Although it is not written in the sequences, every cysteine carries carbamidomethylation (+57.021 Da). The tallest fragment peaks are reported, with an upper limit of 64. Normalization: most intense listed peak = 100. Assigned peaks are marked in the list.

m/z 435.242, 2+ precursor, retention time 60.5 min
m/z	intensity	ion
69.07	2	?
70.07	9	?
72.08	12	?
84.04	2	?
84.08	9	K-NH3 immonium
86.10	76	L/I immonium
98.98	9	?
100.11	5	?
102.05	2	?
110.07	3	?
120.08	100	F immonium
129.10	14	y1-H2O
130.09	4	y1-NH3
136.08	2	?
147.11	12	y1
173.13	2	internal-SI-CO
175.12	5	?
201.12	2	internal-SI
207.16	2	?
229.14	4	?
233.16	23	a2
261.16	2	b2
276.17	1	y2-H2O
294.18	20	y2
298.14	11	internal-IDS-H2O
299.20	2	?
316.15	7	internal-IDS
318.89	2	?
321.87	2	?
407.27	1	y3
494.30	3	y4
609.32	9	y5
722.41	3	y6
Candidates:
* FIDSIFK - high
Modified residues: none | Bond coverage: 6 of 6 | Order not shown by the fragments: none

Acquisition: The sample was obtained from Arabidopsis thaliana. Sample details: strain: Col-0; material: roots; treatment: naphthyl acetic acid; dose: 5 µM; time: 3 days after treatment (17 days growth); medium: 0.3x Murashige and Skoog, 1% sucrose, liquid; extract: anti-GFP co-immunoprecipitation of crosslinked microsomes. The protease here was trypsin. Instrument | Q Exactive.